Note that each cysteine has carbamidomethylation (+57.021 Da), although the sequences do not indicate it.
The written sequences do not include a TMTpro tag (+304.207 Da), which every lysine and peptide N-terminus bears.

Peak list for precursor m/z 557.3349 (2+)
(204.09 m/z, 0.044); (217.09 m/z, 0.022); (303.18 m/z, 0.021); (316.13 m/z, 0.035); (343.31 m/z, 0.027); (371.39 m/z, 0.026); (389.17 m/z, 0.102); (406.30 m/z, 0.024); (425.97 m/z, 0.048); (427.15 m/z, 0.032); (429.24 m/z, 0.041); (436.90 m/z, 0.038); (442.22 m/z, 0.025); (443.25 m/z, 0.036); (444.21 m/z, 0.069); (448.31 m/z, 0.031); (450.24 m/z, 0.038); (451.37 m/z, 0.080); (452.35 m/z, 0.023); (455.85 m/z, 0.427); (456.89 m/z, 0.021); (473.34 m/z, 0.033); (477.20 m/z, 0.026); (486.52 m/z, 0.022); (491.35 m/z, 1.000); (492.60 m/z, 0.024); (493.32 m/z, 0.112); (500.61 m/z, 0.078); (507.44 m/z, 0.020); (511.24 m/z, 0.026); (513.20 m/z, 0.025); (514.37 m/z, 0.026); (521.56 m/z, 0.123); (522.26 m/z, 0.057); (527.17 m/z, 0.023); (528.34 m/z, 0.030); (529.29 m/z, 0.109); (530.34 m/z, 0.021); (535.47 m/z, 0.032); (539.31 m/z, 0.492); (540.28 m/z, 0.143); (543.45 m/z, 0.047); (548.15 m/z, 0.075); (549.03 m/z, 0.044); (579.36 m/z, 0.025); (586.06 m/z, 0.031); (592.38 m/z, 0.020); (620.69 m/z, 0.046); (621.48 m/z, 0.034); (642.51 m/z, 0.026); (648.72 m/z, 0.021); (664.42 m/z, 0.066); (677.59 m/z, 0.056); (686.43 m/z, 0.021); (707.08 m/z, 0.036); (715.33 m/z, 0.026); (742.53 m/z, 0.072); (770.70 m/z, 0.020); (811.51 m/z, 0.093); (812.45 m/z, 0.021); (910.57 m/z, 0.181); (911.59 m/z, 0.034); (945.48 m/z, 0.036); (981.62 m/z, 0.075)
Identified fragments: b5 (910.57), b4 (811.51), b6 (981.62), b3 (664.42), y2 (204.09), y4 (450.24), b5 isotope (911.59), b4 isotope (812.45), y3 (303.18)
Peptide candidates:
- FLVFVAN: good
Modifications: only the fixed ones
Share of listed intensity explained: 12%
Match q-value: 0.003
Source protein: Rab GDP dissociation inhibitor alpha (GDI1, P31150)
Taxon: Homo sapiens
Measured neutral mass: 1112.655 Da
Residues the ladder does not order: F1-V3

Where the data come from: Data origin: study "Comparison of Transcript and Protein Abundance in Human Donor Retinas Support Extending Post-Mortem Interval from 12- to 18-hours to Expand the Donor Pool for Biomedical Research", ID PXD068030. The sample was taken from Homo sapiens. Retina punches were lysed in SDS/TEAB by bead beating and sonication, then S-Trap trypsin digested and TMTpro 16-plex labelled. The mixture was split into 20 online high-pH fractions, then run on low-pH 140-min RP LC on an Orbitrap Eclipse with SPS-MS3. Sample details: material: retina (macular punch inferior to fovea); mixed in multiplex: post-mortem interval 12 h and 18 h, 7 donors; fraction: high pH fraction 33% acetonitrile. Peptides were generated by digestion with trypsin. Which instrument and fragmentation? Orbitrap Eclipse and CID. Fragments were measured at unit resolution, so match them within 0.5 m/z.